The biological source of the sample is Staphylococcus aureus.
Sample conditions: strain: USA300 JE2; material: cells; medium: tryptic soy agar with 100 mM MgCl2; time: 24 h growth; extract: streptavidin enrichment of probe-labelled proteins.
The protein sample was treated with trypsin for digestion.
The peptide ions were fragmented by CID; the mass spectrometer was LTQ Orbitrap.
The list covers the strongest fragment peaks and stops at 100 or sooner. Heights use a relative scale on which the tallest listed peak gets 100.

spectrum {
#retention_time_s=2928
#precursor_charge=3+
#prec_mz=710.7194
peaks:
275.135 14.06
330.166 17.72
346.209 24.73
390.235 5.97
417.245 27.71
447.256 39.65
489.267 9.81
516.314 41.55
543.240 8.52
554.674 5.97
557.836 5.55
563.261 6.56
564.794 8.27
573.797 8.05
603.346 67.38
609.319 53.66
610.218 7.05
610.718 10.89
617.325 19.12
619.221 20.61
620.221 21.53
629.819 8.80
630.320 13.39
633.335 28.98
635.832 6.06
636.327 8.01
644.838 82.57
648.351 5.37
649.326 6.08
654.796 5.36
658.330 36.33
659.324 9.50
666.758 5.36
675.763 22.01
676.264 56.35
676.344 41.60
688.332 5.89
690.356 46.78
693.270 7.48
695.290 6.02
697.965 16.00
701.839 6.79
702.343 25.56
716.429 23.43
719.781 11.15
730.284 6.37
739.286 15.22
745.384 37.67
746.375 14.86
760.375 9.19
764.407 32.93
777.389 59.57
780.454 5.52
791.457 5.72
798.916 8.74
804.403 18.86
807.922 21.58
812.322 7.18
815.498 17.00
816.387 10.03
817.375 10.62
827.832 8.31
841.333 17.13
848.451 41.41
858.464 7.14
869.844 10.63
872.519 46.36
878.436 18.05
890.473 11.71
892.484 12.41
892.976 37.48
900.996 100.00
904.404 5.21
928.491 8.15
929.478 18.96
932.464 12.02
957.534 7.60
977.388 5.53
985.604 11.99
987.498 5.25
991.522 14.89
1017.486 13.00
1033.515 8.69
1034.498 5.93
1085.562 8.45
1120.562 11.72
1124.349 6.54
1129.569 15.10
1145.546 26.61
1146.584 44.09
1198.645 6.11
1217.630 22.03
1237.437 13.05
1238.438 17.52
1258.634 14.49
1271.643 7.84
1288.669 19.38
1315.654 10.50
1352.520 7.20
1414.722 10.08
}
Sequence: TDIPQFDSIQIGVISVAAQK (0.99)
Mods: none; Calculated mass: 2129.1368 Da; Share of listed intensity explained: 28%; Bonds covered: 14 of 19; Stretches of unproven order: T1-D2, P4-F6, A18-K20
Peak labels: 346.209: y3 | 417.245: y4 | 516.314: y5 | 603.346: y6 | 716.429: y7 | 815.498: y8 | 872.519: y9 | 985.604: y10 | 900.996: y17++ | 957.534: y18++ | 330.166: b3 | 702.343: b6 | 817.375: b7 | 904.404: b8 | 1017.486: b9 | 1145.546: b10 | 1258.634: b11 | 1315.654: b12 | 1414.722: b13 | 892.484: y17-NH3++ | 688.332: internal-PQFDSI